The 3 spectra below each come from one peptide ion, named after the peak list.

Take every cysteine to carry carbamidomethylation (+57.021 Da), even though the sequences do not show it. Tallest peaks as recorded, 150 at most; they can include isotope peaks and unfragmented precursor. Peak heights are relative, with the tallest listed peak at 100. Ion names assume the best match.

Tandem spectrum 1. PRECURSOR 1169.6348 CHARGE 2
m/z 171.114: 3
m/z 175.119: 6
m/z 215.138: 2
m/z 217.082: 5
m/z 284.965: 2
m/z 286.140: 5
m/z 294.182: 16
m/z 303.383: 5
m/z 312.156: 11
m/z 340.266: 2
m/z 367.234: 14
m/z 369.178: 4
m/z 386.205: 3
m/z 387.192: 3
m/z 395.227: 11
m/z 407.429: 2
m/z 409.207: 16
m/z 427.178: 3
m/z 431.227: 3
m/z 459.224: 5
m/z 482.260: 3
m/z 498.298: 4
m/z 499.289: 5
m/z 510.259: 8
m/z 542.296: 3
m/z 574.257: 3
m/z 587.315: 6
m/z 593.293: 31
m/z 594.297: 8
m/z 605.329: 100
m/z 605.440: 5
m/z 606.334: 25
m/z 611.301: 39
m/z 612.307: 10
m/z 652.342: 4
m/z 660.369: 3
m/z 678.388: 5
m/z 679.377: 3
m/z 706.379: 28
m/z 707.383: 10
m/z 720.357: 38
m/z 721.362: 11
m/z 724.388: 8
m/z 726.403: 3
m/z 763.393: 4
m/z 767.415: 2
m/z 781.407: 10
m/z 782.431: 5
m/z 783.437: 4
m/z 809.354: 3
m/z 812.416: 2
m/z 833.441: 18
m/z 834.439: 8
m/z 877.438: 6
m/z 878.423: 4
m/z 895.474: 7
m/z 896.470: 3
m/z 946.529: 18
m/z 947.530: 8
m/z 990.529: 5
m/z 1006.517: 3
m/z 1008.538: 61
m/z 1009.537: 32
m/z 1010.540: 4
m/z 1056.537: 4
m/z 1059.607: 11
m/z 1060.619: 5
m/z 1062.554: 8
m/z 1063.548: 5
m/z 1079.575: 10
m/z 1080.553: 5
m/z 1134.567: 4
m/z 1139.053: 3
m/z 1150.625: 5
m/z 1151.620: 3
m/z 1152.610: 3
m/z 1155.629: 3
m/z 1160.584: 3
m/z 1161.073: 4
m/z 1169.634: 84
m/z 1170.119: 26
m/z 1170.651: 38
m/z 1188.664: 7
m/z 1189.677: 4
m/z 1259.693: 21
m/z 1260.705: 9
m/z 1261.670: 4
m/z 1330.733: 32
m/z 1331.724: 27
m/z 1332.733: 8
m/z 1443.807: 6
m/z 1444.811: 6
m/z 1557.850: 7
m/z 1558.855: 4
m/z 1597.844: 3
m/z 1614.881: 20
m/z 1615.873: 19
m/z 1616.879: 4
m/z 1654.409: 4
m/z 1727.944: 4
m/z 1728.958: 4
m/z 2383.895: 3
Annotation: 171.114 (LG internal); 215.138 (TL internal); 217.082 (DT internal); 286.140 (GLD internal); 294.182 (y2); 312.156 (DPV internal); 367.234 (a4); 386.205 (TLGN internal); 395.227 (b4); 409.207 (y3); 459.224 (PVDF internal); 482.260 (a5); 510.259 (b5); 587.315 (y5-H2O); 593.293 (b6-H2O); 594.297 (b6-H2O isotope); 605.329 (y5); 606.334 (y5 isotope); 611.301 (b6); 612.307 (b6 isotope); 706.379 (b7-H2O); 707.383 (b7-H2O isotope); 720.357 (y6); 721.362 (y6 isotope); 724.388 (b7); 763.393 (b8-H2O); 781.407 (b8); 833.441 (y7); 834.439 (y7 isotope); 877.438 (b9-H2O); 878.423 (b9-NH3); 946.529 (y8); 947.530 (y8 isotope); 990.529 (b10-H2O); 1008.538 (b10); 1009.537 (b10 isotope); 1010.540 (b10 2nd isotope); 1059.607 (y9); 1060.619 (y9 isotope); 1062.554 (b11-NH3); 1079.575 (b11); 1150.625 (b12); 1151.620 (b12 isotope); 1169.634 (p 2+); 1188.664 (y10); 1189.677 (y10 isotope); 1259.693 (y11); 1260.705 (y11 isotope); 1330.733 (y12); 1443.807 (y13); 1444.811 (y13 isotope); 1557.850 (y14); 1558.855 (y14 isotope); 1597.844 (y15-NH3); 1614.881 (y15); 1615.873 (y15 isotope); 1616.879 (y15 2nd isotope); 1727.944 (y16); 1728.958 (y16 isotope)
Assignment: [Gln->pyro-Glu]-QLGLDTLGNIAAELLLDPVDFK [99%]

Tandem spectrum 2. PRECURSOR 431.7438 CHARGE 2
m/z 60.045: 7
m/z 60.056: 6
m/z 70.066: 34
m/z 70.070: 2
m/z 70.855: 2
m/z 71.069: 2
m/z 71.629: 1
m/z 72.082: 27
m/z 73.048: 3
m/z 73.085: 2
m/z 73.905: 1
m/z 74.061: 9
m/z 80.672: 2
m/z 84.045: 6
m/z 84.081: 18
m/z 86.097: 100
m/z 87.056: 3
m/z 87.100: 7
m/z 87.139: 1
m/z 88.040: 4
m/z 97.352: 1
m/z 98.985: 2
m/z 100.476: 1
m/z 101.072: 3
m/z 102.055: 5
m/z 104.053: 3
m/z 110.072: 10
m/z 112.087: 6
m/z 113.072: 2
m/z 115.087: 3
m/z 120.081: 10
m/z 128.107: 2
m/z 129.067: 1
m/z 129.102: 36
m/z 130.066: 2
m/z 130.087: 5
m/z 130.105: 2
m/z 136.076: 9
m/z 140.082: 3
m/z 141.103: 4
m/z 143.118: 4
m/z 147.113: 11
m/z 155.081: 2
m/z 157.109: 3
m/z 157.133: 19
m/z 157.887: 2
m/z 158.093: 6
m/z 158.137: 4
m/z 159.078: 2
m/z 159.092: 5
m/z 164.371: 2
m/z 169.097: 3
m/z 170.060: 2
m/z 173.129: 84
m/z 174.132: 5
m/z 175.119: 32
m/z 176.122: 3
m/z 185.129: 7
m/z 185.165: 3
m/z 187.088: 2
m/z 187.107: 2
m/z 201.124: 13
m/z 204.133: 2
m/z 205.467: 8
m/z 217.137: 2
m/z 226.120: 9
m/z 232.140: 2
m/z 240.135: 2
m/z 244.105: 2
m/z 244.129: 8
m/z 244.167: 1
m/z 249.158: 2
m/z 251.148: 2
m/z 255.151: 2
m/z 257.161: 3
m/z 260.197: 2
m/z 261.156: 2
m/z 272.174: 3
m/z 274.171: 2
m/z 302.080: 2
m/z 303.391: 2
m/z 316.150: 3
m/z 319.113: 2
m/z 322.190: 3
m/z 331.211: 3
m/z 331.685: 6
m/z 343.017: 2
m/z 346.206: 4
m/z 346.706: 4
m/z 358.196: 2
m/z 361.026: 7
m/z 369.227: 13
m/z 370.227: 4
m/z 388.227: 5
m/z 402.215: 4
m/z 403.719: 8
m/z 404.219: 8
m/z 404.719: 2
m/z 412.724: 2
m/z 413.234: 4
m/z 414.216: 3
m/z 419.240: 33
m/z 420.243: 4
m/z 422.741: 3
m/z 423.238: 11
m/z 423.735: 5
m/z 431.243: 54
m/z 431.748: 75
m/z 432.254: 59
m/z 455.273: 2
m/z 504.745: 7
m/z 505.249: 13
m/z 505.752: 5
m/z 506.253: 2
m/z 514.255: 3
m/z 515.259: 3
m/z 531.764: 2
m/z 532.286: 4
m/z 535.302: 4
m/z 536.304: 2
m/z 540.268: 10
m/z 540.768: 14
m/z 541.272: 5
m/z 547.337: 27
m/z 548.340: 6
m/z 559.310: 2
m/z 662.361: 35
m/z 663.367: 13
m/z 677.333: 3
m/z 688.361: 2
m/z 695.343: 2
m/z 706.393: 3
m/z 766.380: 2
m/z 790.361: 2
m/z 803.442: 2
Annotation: 60.045 (a1); 70.066 (immonium P); 71.069 (immonium P isotope); 84.081 (immonium K-NH3); 86.097 (immonium L/I); 87.100 (immonium L/I isotope); 88.040 (immonium D); 112.087 (immonium R-NH3); 120.081 (immonium F); 157.109 (y1-H2O); 158.093 (y1-NH3); 173.129 (a2); 174.132 (a2 isotope); 175.119 (y1); 176.122 (y1 isotope); 201.124 (b2); 244.129 (DK internal); 274.171 (y4 2+); 316.150 (b3); 322.190 (y2); 331.685 (y5 2+); 388.227 (y6 2+); 402.215 (y3-NH3); 419.240 (y3); 420.243 (y3 isotope); 422.741 (p-H2O 2+); 547.337 (y4); 548.340 (y4 isotope); 662.361 (y5); 663.367 (y5 isotope); 688.361 (b6)
Assignment: SIDKPFR [99%]

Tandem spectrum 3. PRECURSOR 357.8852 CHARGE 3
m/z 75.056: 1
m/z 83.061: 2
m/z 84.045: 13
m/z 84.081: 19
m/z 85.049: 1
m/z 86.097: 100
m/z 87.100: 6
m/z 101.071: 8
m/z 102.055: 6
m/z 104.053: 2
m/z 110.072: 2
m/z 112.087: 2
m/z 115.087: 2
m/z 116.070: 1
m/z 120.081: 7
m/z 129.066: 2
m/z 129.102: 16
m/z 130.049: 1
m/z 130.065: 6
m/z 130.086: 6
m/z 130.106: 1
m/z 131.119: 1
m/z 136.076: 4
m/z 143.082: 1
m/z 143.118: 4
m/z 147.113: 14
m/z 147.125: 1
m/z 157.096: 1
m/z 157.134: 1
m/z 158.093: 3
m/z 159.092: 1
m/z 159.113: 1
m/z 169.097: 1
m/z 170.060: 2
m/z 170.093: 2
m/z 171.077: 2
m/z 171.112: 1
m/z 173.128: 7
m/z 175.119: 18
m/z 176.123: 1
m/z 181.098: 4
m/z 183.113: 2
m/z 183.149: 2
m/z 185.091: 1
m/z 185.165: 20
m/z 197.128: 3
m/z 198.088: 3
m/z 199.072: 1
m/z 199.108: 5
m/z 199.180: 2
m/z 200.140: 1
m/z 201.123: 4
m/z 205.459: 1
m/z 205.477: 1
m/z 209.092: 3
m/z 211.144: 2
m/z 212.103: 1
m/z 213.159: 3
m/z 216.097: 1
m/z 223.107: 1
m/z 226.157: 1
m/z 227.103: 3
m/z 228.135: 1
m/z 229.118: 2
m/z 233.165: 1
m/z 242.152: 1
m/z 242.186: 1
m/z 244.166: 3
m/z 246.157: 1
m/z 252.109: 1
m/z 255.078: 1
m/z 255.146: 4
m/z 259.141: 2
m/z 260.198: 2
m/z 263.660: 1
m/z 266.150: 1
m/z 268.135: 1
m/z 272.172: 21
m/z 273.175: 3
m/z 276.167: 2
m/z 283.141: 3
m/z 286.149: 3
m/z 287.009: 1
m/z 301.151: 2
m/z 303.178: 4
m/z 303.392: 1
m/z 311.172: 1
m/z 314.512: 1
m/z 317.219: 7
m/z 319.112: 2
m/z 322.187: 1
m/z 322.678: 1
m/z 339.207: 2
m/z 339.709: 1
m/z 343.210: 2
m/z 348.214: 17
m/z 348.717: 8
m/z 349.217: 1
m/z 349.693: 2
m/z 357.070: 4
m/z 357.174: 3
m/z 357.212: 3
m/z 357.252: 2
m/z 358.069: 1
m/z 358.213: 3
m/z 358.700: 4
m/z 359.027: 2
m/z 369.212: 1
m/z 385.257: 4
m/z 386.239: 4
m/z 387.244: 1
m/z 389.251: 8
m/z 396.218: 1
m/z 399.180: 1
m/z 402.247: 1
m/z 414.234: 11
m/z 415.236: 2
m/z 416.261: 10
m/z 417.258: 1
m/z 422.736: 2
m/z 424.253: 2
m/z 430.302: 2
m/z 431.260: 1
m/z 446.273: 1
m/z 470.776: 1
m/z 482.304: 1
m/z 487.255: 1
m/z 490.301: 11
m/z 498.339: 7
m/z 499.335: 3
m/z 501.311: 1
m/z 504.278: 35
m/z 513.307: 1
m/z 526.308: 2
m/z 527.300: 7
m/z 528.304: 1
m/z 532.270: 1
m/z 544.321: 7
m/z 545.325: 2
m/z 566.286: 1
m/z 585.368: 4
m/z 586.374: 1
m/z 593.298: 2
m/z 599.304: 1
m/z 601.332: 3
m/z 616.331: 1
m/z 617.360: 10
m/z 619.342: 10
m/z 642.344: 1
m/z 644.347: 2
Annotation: 84.045 (immonium Q-NH3); 84.081 (immonium K-NH3); 85.049 (immonium Q-NH3 isotope); 86.097 (immonium L/I); 87.100 (immonium L/I isotope); 101.071 (immonium Q); 112.087 (immonium R-NH3); 158.093 (y1-NH3); 169.097 (b2-NH3); 175.119 (y1); 176.123 (y1 isotope); 199.108 (b4-NH3 2+); 283.141 (b3-H2O); 286.149 (y2-NH3); 301.151 (b3); 303.178 (y2); 386.239 (a4); 387.244 (a4 isotope); 414.234 (b4); 415.236 (b4 isotope); 416.261 (y3); 526.308 (y4-H2O); 527.300 (y4-NH3); 528.304 (y4-NH3 isotope); 544.321 (y4); 545.325 (y4 isotope)
Assignment: KGDIIQLQR selected as M+1 [90%]
Probably co-isolated: LKAAEEIGIK (3+), giving 147.113 (y1); 242.186 (b2); 260.198 (y2); 317.219 (y3); 430.302 (y4); 513.307 (b5); 642.344 (b6)

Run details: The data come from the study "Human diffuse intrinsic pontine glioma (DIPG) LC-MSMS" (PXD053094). Source species: Homo sapiens. The protease used was trypsin. Instrument: Q Exactive HF, HCD.